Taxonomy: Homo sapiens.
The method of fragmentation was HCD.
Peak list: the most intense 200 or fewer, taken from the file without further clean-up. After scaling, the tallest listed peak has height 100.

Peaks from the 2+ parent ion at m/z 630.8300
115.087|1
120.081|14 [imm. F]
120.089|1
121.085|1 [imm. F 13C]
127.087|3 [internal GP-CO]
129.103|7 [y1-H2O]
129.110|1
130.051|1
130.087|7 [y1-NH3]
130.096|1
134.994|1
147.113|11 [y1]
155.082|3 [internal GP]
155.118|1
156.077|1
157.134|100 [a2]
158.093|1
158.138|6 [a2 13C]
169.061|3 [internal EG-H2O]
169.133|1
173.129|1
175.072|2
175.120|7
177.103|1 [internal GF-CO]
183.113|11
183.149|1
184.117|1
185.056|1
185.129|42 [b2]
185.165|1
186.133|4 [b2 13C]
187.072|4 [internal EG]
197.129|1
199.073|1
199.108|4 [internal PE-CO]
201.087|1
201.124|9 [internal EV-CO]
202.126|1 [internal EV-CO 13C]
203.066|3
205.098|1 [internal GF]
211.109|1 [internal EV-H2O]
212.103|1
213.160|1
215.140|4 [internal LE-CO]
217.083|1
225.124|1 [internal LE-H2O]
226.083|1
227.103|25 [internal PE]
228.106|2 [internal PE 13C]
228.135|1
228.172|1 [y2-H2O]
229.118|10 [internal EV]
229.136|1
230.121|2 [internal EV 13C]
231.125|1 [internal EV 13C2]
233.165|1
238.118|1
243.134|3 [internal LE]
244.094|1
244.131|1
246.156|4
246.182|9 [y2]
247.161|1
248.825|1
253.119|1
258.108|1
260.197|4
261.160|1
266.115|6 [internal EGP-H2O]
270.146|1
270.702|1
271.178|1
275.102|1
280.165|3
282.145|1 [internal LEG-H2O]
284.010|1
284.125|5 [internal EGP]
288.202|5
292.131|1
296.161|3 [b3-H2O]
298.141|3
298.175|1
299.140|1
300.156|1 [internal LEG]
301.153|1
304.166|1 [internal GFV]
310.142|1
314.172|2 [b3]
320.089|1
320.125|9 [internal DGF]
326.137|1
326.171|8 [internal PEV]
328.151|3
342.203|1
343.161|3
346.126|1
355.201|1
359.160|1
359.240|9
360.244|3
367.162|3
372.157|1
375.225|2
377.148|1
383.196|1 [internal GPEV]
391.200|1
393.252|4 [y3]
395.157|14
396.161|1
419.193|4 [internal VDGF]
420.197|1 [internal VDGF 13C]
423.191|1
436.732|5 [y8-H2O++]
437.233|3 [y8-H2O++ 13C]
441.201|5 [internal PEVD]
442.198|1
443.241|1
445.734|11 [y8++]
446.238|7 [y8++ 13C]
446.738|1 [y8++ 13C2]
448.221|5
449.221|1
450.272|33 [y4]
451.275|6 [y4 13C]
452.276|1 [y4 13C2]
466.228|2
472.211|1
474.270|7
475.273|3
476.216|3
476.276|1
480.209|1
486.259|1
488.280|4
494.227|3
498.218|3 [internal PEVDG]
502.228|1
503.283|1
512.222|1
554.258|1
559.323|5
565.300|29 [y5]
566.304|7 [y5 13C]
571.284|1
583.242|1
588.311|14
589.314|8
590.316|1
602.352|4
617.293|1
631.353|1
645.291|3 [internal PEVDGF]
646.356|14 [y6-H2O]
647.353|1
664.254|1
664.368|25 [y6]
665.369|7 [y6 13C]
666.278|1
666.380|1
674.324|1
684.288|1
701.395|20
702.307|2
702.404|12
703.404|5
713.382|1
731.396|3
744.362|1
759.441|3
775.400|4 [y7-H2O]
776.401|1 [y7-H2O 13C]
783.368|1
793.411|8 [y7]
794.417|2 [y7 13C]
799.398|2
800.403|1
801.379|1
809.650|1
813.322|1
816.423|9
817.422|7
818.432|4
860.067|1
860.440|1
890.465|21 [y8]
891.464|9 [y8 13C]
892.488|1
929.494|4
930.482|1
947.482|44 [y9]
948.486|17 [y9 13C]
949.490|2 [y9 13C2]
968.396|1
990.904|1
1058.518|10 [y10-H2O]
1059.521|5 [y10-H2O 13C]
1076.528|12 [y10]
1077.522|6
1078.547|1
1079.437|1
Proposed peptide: ALEGPEVDGFVK (prob. 99%)
PTMs: none | Molecular formula: C57H89N13O19 | Monoisotopic mass: 1259.6398 Da | Backbone bonds with an ion: 10 of 11 | Source protein: Secretagogin (SCGN, O76038) | Protein positions: 216-227 | Protein's organism: Homo sapiens
Another precursor seems to contribute: DGRLDLNDLAR, 2+, precursor 629.33. Ions: y1 175.120, y2 246.156, y3 359.240, y4 474.270, y5 588.311, y6 701.395, y7 816.423